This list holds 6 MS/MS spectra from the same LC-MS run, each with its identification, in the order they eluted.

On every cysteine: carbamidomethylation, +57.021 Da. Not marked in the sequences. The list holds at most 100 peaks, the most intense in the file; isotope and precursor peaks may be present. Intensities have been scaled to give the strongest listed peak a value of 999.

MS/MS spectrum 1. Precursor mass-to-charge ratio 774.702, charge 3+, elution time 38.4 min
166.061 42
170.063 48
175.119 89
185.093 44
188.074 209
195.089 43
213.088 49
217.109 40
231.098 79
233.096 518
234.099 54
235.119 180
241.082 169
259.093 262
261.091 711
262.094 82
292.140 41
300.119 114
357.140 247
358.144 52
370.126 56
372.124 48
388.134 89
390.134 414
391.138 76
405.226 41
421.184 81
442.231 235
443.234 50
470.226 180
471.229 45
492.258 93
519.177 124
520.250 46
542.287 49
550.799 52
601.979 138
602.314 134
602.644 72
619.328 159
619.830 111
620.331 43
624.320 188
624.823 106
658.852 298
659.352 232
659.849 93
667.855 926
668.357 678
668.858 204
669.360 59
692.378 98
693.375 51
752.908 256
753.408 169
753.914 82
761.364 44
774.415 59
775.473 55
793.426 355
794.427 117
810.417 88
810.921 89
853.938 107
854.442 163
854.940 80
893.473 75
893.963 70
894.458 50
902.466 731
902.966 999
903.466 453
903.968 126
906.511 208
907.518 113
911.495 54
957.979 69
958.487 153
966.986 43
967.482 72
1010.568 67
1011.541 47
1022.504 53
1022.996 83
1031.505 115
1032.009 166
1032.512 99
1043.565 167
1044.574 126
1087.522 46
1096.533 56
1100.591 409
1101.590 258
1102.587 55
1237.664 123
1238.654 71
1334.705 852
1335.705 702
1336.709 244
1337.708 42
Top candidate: MEEEPSDGIPHGHITSLSVMR - 0.99
Share of listed intensity explained: 87%
From protein: N-acetyltransferase domain-containing protein (FUG_LOCUS34986, A0A2H3FF89)
Residues: 69-89
Species: Gibberella zeae
Labelled peaks:
ion	m/z
y17++ M+1	902.966
y12++	667.855
y12+	1334.705
y17++	902.466
b2+	261.091
y12+ M+1	1335.705
y12++ M+1	668.357
a2+	233.096
y17++ M+2	903.466
b3+	390.134
y10+	1100.591
y7+	793.426
y12-H2O++	658.852
EE internal	259.093
y10+ M+1	1101.590
y14++	752.908
PSDG internal	357.140
y12+ M+2	1336.709
y12-H2O++ M+1	659.352
y8+	906.511
y12++ M+2	668.858
PH internal	235.119
PSDGI internal	470.226
EE-H2O internal	241.082
y14++ M+1	753.408
y9+	1043.565
y19++ M+1	1032.009
y16++ M+1	854.442
y11++	619.328
y18-H2O++ M+1	958.487
y17++ M+3	903.968
y9+ M+1	1044.574
b4+	519.177
y7+ M+1	794.427
y19++	1031.505
PSD internal	300.119
y8+ M+1	907.518
y11++ M+1	619.830
y16++	853.938
y19++ M+2	1032.512
y6+	692.378
y4+	492.258
y12-H2O++ M+2	659.849
y15++ M+1	810.921
EEE internal	388.134
y1+	175.119
y15++	810.417
y19-NH3++	1022.996
b2+ M+1	262.094
y14++ M+2	753.914
y16++ M+2	854.940
EE-CO internal	231.098
b3+ M+1	391.138
y18++ M+1	967.482
y18-H2O++	957.979
y12++ M+3	669.360
EEE-H2O internal	370.126
y10+ M+2	1102.587
a2+ M+1	234.099
y19-H2O++	1022.504
PSDG internal M+1	358.144
y10++	550.799
y6+ M+1	693.375
y10-NH3++	542.287
b3-H2O+	372.124
y20-NH3++	1087.522
PSDGI internal M+1	471.229
PS internal	185.093
y18++	966.986
HG internal	195.089
y11++ M+2	620.331
y12+ M+3	1337.708
PHG internal	292.140
y3+	405.226

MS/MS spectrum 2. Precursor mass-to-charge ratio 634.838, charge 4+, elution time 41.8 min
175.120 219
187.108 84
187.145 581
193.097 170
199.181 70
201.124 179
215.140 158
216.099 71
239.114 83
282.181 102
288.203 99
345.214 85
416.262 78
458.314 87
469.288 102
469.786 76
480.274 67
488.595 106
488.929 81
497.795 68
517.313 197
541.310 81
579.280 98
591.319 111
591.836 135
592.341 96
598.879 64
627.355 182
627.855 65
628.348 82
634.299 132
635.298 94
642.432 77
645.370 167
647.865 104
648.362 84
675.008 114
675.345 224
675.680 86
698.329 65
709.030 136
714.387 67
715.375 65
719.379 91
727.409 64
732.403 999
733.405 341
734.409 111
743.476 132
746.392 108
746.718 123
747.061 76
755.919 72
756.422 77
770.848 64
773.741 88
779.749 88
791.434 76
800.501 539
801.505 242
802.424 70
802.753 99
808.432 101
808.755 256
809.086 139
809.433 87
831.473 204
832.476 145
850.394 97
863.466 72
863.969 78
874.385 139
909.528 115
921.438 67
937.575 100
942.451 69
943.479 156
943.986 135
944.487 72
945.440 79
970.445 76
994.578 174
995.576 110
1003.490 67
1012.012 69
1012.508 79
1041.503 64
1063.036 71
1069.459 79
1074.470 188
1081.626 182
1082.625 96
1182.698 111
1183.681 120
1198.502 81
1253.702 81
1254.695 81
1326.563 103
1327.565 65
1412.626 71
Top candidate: ISVLTHCNTGSLATSGHGTALGIIR - 0.99
Share of listed intensity explained: 39%
From protein: Methylthioribose-1-phosphate isomerase (MRI1, A0A4U9EZL0)
Residues: 166-190
Species: Gibberella zeae
Labelled peaks:
ion	m/z
y8+	800.501
y8+ M+1	801.505
y20+++ M+1	675.345
y1+	175.120
y11+	1081.626
y13++	627.355
b2+	201.124
y10+	994.578
y19++	943.479
y12++	591.836
y19++ M+1	943.986
y7+	743.476
y20+++	675.008
y10+ M+1	995.576
y22+++	746.392
b3-H2O+	282.181
y9++	469.288
y24+++	808.432
y9+	937.575
y2+	288.203
y11+ M+1	1082.625
y12++ M+1	592.341
y4+	458.314
y20+++ M+2	675.680
y13+	1253.702
y11++	541.310
y13+ M+1	1254.695
y20++ M+1	1012.508
y18++ M+1	863.969
y6+	642.432
y16++ M+1	756.422
y9++ M+1	469.786
y16++	755.919
y18++	863.466
y19++ M+2	944.487
y20++	1012.012
y10++	497.795
y20-NH3++	1003.490
y13++ M+1	627.855
y15++	727.409

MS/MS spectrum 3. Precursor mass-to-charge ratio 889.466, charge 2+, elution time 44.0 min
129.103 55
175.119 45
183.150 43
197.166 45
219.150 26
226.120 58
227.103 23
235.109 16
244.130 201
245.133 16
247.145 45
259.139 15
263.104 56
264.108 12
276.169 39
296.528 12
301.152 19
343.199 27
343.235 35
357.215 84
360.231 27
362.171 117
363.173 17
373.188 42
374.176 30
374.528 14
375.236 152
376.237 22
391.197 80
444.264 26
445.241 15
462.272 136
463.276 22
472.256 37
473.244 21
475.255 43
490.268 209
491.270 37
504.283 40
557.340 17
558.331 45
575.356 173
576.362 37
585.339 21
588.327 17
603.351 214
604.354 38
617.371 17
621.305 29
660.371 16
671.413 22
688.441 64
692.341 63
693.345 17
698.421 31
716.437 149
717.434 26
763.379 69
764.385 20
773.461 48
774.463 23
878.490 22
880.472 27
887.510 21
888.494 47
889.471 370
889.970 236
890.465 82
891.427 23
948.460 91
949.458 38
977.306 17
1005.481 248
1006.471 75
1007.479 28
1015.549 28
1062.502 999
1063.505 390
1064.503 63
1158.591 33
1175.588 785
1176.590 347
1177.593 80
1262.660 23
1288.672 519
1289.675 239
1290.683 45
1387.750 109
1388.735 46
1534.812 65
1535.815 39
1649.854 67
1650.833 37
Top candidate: KDFVILGGGQAAMDVTR - 0.99
Share of listed intensity explained: 88%
From protein: Eukaryotic translation initiation factor 3 subunit I (TIF34, A0A2H3FFC3)
Residues: 244-260
Species: Gibberella zeae
Labelled peaks:
ion	m/z
y11+	1062.502
y12+	1175.588
b13+	1288.672
y11+ M+1	1063.505
p++	889.471
y12+ M+1	1176.590
y10+	1005.481
b13+ M+1	1289.675
p++ M+1	889.970
b5+	603.351
b4+	490.268
b2+	244.130
a5+	575.356
y3+	375.236
b6+	716.437
a4+	462.272
DFV internal	362.171
y14+	1387.750
y9+	948.460
p++ M+2	890.465
b3+	391.197
y12+ M+2	1177.593
y7+	763.379
y15+	1534.812
a6+	688.441
y11+ M+2	1064.503
y6+	692.341
b2-H2O+	226.120
DF internal	263.104
b7+	773.461
FV internal	247.145
b13+ M+2	1290.683
y1+	175.119
DFVI internal	475.255
b3-H2O+	373.188
y15+ M+1	1535.815
y2+	276.169
y9+ M+1	949.458
b5+ M+1	604.354
b4+ M+1	491.270
a5+ M+1	576.362
b4-H2O+	472.256
b6-H2O+	698.421
b3-NH3+	374.176
y5+	621.305
FVI internal	360.231
p-H2O++	880.472
b6+ M+1	717.434
FV-CO internal	219.150
b7+ M+1	774.463
b2-NH3+	227.103
a4+ M+1	463.276
y3+ M+1	376.237
b9+	887.510
b5-H2O+	585.339
b4-NH3+	473.244
y7+ M+1	764.385
DFV internal M+1	363.173
y6+ M+1	693.345
b2+ M+1	245.133
DF-CO internal	235.109
y2-NH3+	259.139
DF internal M+1	264.108

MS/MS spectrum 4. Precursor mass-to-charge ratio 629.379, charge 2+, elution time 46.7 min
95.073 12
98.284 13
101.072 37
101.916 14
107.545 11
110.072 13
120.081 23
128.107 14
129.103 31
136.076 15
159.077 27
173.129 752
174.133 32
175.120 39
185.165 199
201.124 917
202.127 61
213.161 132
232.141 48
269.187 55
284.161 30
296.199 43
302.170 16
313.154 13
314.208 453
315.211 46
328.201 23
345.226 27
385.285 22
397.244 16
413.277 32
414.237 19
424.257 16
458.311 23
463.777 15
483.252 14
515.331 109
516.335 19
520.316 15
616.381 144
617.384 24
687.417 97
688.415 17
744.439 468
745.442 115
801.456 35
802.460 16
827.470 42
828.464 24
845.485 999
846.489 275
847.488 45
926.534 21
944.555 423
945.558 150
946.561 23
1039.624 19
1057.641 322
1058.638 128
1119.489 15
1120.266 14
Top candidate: TVLVTGATGLLGR - 0.99
Share of listed intensity explained: 93%
From protein: Chromosome 4, complete genome (FG06786.1, I1RRQ1)
Residues: 5-17
Species: Gibberella zeae
Labelled peaks:
ion	m/z
y9+	845.485
b2+	201.124
a2+	173.129
y8+	744.439
b3+	314.208
y10+	944.555
y11+	1057.641
y9+ M+1	846.489
VL-CO internal	185.165
y10+ M+1	945.558
y6+	616.381
VL internal	213.161
y11+ M+1	1058.638
y8+ M+1	745.442
y5+	515.331
y7+	687.417
b2+ M+1	202.127
y2+	232.141
b3+ M+1	315.211
y9+ M+2	847.488
b3-H2O+	296.199
y9-H2O+	827.470
y1+	175.120
a2+ M+1	174.133
b4+	413.277
y3+	345.226
TG internal	159.077
y6+ M+1	617.384
y4+	458.311
y10+ M+2	946.561
y3-NH3+	328.201
a4+	385.285
y11-H2O+	1039.624
y5+ M+1	516.335
y7+ M+1	688.415
y10-H2O++	463.777
y11-H2O++	520.316

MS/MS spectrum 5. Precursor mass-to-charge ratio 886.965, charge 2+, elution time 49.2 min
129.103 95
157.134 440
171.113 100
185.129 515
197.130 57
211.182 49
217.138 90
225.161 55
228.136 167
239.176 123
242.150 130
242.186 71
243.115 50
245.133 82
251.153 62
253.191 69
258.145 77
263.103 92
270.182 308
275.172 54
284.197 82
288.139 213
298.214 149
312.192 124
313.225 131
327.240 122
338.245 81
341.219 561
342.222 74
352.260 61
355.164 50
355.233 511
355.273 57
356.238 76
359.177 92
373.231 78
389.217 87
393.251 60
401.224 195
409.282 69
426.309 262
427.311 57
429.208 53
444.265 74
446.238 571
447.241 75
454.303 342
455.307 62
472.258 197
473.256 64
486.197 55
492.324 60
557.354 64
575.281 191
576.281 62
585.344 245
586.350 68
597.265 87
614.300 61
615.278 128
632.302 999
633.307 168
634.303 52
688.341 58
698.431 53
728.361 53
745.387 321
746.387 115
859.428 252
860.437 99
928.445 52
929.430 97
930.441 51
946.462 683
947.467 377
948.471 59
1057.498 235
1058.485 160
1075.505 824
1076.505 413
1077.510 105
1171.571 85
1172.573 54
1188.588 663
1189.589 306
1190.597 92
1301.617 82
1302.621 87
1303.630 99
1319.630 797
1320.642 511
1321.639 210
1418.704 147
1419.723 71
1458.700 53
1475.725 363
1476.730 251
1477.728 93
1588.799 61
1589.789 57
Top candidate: AIIGVMIESNIGEGNQK - 0.99
Share of listed intensity explained: 83%
From protein: Phospho-2-dehydro-3-deoxyheptonate aldolase (FUG_LOCUS829, A0A4E9D1C3)
Residues: 297-313
Species: Gibberella zeae
Labelled peaks:
ion	m/z
y6+	632.302
y10+	1075.505
y12+	1319.630
y9+	946.462
y11+	1188.588
y4+	446.238
b2+	185.129
y12+ M+1	1320.642
b4+	355.233
a2+	157.134
y10+ M+1	1076.505
y9+ M+1	947.467
y14+	1475.725
b5+	454.303
y7+	745.387
IGV internal	270.182
y11+ M+1	1189.589
a5+	426.309
y8+	859.428
y14+ M+1	1476.730
b6+	585.344
y10-H2O+	1057.498
GVM internal	288.139
y12+ M+2	1321.639
IGVM internal	401.224
y5+	575.281
y6+ M+1	633.307
NI internal	228.136
y10-NH3+	1058.485
b3+	298.214
y13+	1418.704
y6-NH3+	615.278
a4+	327.240
y7+ M+1	746.387
y10+ M+2	1077.510
IG internal	171.113
y12-H2O+ M+2	1303.630
y8+ M+1	860.437
y9-NH3+	929.430
y1-H2O+	129.103
y14+ M+2	1477.728
y11+ M+2	1190.597
MI-CO internal	217.138
y3+	389.217
y12-H2O+ M+1	1302.621
y11-NH3+	1171.571
IIG internal	284.197
y12-H2O+	1301.617
MI internal	245.133
y2-NH3+	258.145
b4+ M+1	356.238
y4+ M+1	447.241
b6+ M+1	586.350
b5+ M+1	455.307
y5+ M+1	576.281
y15+	1588.799
y9+ M+2	948.471
y15+ M+1	1589.789
a5+ M+1	427.311
y2+	275.172
y11-NH3+ M+1	1172.573
y4-NH3+	429.208
b7+	698.431
y14-NH3+	1458.700
y7-NH3+	728.361
y9-H2O+	928.445
y9-NH3+ M+1	930.441

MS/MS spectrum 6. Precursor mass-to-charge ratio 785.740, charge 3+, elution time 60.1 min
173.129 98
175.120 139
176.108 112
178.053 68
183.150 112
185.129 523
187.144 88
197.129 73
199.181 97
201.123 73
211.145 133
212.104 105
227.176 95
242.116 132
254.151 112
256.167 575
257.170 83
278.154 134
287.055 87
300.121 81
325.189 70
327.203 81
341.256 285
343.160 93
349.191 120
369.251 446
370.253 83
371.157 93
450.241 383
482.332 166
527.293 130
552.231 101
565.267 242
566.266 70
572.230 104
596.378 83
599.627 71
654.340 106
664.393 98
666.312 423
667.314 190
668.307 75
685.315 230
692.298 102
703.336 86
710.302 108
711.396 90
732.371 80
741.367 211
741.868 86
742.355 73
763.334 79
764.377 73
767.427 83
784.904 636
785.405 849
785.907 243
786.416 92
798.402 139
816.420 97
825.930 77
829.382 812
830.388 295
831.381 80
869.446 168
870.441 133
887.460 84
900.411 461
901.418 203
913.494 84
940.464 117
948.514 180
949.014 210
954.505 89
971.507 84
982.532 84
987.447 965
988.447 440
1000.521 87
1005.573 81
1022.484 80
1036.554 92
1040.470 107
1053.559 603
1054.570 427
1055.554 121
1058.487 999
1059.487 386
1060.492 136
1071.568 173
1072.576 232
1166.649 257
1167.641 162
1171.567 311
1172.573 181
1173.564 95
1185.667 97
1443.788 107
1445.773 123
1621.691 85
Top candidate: LAAIINDTTGTLIASAYTDTAMK - 0.99
Share of listed intensity explained: 58%
Labelled peaks:
ion	m/z
y10+	1058.487
y9+	987.447
y7+	829.382
b11-H2O+	1053.559
b3+	256.167
b2+	185.129
y8+	900.411
b4+	369.251
y9+ M+1	988.447
b11-H2O+ M+1	1054.570
y6+	666.312
y10+ M+1	1059.487
y4+	450.241
y11+	1171.567
y7+ M+1	830.388
a4+	341.256
b12-H2O+	1166.649
y5+	565.267
b11+ M+1	1072.576
y8+ M+1	901.418
y6+ M+1	667.314
y11+ M+1	1172.573
b11+	1071.568
b5+	482.332
y10+ M+2	1060.492
y2+	278.154
y3+	349.191
y10-H2O+	1040.470
II-CO internal	199.181
II internal	227.176
IND internal	343.160
b7+	711.396
b9+	913.494
b4+ M+1	370.253
b3+ M+1	257.170
b6+	596.378
y5+ M+1	566.266

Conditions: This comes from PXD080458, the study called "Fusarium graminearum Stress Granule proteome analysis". Organism of origin: Fusarium graminearum. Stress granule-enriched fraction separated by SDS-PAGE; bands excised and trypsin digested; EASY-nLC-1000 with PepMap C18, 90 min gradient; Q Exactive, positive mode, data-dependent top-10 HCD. The peptides come from proteins digested with trypsin. Note that the instrument was Q Exactive.